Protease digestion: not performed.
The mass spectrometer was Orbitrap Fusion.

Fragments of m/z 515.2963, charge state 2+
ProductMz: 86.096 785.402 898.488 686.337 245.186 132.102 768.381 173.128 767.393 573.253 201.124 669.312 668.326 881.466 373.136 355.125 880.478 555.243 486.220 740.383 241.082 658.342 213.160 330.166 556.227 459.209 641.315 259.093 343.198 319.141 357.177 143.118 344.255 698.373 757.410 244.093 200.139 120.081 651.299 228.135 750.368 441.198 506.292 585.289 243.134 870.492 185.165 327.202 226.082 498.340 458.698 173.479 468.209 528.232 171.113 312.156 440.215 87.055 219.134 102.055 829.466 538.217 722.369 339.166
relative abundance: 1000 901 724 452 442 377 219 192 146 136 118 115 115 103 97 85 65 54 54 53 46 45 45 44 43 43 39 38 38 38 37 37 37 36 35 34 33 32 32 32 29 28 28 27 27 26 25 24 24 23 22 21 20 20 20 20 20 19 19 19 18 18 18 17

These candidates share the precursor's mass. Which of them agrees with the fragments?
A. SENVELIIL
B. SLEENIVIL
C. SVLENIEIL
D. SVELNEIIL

(B)

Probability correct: 99%
Fragment matches:
m/z 132.102: y1 +L
m/z 245.186: y2 +I
m/z 344.255: y3 +V
m/z 829.466: y7
m/z 201.124: b2 +SL
m/z 330.166: b3 +E
m/z 459.209: b4 +E
m/z 573.253: b5 +N
m/z 686.337: b6 +I
m/z 785.402: b7 +V
m/z 898.488: b8 +I
m/z 312.156: b3-H2O
m/z 441.198: b4-H2O
m/z 555.243: b5-H2O
m/z 556.227: b5-NH3
m/z 668.326: b6-H2O
m/z 669.312: b6-NH3
m/z 767.393: b7-H2O
m/z 768.381: b7-NH3
m/z 880.478: b8-H2O
m/z 881.466: b8-NH3
m/z 173.128: a2
m/z 658.342: a6
m/z 757.410: a7
m/z 870.492: a8
m/z 506.292: precursor-H2O²⁺
m/z 185.165: int(IV-CO)
m/z 200.139: int(NI-CO)
m/z 213.160: int(IV)
m/z 226.082: int(EN-H2O)
m/z 228.135: int(NI)
m/z 241.082: int(EE-H2O)
m/z 243.134: int(LE)
m/z 244.093: int(EN)
m/z 259.093: int(EE)
m/z 327.202: int(NIV)
m/z 339.166: int(ENI-H2O)
m/z 355.125: int(EEN-H2O)
m/z 357.177: int(ENI)
m/z 373.136: int(EEN)
m/z 486.220: int(LEEN)
m/z 86.096: Imm-L/I
m/z 87.055: Imm-N
m/z 102.055: Imm-E